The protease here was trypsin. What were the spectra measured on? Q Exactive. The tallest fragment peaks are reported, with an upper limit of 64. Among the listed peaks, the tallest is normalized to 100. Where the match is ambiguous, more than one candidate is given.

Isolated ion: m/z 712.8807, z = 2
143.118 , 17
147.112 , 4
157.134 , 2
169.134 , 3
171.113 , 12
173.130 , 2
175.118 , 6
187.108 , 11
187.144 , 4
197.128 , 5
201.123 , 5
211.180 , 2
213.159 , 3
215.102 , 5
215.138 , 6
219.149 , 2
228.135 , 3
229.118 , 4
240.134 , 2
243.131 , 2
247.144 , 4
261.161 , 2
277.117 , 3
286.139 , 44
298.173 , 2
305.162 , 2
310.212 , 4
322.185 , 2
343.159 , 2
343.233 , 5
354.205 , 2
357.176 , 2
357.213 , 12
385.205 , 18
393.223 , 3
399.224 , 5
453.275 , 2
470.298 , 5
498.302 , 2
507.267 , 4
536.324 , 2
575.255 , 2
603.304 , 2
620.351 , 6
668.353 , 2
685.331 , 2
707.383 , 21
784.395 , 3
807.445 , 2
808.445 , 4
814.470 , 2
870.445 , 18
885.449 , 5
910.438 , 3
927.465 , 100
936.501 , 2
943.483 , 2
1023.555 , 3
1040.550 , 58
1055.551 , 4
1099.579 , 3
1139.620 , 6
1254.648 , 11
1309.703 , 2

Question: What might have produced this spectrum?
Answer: GIDVLGYSLNAFR
ID confidence: very strong, 99%

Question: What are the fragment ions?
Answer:
- a2, 143.118
- b2, 171.113
- int. SL-CO, 173.130
- y1, 175.118
- int. DV-CO, 187.108
- int. SL, 201.123
- int. VL, 213.159
- int. DV, 215.102
- int. LN, 228.135
- int. ID, 229.118
- b3, 286.139
- y2-NH3, 305.162
- y2, 322.185
- a4, 357.213
- b4, 385.205
- y3, 393.223
- y4, 507.267
- y5, 620.351
- y6, 707.383
- y7, 870.445
- y8-NH3, 910.438
- y8, 927.465
- y9, 1040.550
- y10, 1139.620
- y11, 1254.648

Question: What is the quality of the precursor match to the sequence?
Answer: That is an error of +0.6 ppm, since the calculated m/z is 712.8803.

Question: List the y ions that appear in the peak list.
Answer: y1, y2, y3, y4, y5, y6, y7, y8, y9, y10 and y11.

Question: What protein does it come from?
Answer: GATA zinc finger protein (At3g52610, A0A5S9XKC1), residues 221 to 233; the same sequence is also encoded elsewhere (other genes: 3).